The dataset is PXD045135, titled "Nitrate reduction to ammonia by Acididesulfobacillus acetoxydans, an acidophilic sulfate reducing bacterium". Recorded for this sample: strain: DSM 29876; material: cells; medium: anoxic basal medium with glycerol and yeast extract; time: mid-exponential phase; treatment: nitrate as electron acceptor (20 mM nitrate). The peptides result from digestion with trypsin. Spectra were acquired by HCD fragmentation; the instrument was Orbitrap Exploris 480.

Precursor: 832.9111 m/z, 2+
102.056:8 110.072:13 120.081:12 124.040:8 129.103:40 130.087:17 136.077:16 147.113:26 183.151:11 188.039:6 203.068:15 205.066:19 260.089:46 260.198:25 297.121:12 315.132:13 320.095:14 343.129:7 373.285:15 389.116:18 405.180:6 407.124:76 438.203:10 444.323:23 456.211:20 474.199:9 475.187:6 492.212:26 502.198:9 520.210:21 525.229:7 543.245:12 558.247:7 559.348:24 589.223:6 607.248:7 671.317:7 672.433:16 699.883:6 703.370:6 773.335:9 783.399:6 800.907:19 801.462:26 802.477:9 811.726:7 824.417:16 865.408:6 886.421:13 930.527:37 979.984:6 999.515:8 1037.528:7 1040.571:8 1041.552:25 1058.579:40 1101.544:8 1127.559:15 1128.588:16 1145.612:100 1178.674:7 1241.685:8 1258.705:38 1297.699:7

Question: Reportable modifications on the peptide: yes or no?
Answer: Yes; oxidation on M4.

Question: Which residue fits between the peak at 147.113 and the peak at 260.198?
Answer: Gap 113.085: leucine or isoleucine (L/I), residue mass 113.084.

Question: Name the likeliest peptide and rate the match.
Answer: SDGM(ox)LSQEEIDALLK, 0.99

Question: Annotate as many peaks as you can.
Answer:
mz,ion
1145.612,y_10
407.124,b_4
260.089,b_3
129.103,y_1-H2O
1058.579,y_9
1258.705,y_11
930.527,y_8
147.113,y_1
492.212,a_5
260.198,y_2
1041.552,y_9-NH3
559.348,y_5
444.323,y_4
520.210,b_5
456.211,b_5-CH4SO
205.066,internal GM(ox)
800.907,parent-CH4SO++
389.116,b_4-H2O
130.087,y_1-NH3
672.433,y_6
1128.588,y_10-NH3
373.285,y_3
203.068,b_2
320.095,internal DGM(ox)
543.245,b_6-CH4SO
502.198,b_5-H2O
102.056,imm E
1040.571,y_9-H2O
1241.685,y_11-NH3
607.248,b_6
343.129,b_4-CH4SO
405.180,internal GM(ox)LS
589.223,b_6-H2O
703.370,y_12++

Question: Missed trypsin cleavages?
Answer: None were missed.

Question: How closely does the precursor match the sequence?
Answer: Using the theoretical m/z of 832.9060, one obtains an error of +6.1 ppm.